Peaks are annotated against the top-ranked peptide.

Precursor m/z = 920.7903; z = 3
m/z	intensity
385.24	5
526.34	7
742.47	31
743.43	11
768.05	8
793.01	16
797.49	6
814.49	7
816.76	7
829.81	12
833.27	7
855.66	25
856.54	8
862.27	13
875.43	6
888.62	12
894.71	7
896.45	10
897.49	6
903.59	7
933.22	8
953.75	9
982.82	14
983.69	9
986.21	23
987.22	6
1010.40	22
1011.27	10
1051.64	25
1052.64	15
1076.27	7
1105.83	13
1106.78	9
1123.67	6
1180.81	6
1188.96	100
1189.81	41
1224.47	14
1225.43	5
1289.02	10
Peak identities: 742.47 y8; 1051.64 y11; 526.34 y11²⁺; 1180.81 y12; 768.05 y15²⁺; 933.22 y18²⁺; 982.82 y19²⁺; 1188.96 y22²⁺; 793.01 y22³⁺; 1224.47 y23²⁺; 816.76 y23³⁺; 1289.02 y24²⁺; 385.24 b4; 797.49 b7; 896.45 b8; 953.75 b17²⁺; 1010.40 b18²⁺; 855.66 y9 or b15²⁺; 743.43 y8 iso1; 897.49 b8 iso1; 1052.64 y11 iso1
Peptide candidates:
  LAEAPEWVSDKPQEEPVLPEPSGAGK - 90%
Formula: C123H190N30O42; Calculated mass: 2759.3654 Da; Backbone bonds with an ion: 10 of 25; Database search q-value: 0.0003; Protein match: Regulator of chromosome condensation (CHLRE_17g742200v5, A8JEA7); Position in protein: 414-439; Neutral mass: 2759.349 Da

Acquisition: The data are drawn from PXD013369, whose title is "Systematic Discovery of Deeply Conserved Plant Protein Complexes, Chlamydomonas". The sample was prepared from Chlamydomonas reinhardtii. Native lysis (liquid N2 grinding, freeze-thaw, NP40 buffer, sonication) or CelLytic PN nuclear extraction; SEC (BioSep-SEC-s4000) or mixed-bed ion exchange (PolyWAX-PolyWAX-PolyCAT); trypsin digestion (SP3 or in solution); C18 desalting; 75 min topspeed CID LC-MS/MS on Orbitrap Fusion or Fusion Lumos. Sample details: run type: fraction series; strain: UTEX 2337 (cell wall-less); material: whole cells; extract: nuclear extract (CelLytic PN kit); method: size exclusion fractionation (BioSep-SEC-s4000), Orbitrap Fusion; fraction: 34. Digest: trypsin. Fragment m/z values are accurate only to about 0.5.